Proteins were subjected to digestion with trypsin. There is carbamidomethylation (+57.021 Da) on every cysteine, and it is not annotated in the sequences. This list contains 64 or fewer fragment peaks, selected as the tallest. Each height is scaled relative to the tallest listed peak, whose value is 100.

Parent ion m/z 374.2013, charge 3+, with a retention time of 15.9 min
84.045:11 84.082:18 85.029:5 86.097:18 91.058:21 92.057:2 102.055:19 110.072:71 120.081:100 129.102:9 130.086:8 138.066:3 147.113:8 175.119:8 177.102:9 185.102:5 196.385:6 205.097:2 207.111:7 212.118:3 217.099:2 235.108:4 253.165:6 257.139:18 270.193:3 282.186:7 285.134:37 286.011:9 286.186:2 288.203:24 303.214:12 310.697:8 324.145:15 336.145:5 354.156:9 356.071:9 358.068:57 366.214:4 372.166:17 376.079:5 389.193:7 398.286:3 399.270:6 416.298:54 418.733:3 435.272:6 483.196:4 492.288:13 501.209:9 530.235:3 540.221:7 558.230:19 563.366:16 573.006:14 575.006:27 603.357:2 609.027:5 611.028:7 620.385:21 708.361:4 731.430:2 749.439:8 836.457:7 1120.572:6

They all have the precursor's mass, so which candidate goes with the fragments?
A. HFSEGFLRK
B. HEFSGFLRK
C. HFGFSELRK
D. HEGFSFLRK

HFSEGFLRK (A).

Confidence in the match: 0.99
Marked peaks:
120.081  Imm-F
110.072  Imm-H
416.298  y3+
285.134  b2+
620.385  y5+
558.230  b5+
102.055  Imm-E
84.082  Imm-K-NH3
86.097  Imm-L/I
257.139  a2+
372.166  b3+
563.366  y4+
303.214  y2+
84.045  Imm-E-H2O
501.209  b4+
354.156  b3-H2O+
129.102  y1-H2O+
177.102  int GF-CO
310.697  y5++
147.113  y1+
130.086  y1-NH3+
282.186  y4++
207.111  int FS-CO
540.221  b5-H2O+
836.457  y7+
399.270  y3-NH3+
235.108  int FS
483.196  b4-H2O+
366.214  y6-H2O++
418.733  y7++
530.235  a5+
270.193  int LR
398.286  y3-H2O+
286.186  y2-NH3+
603.357  y5-NH3+
205.097  int GF
217.099  int FS-H2O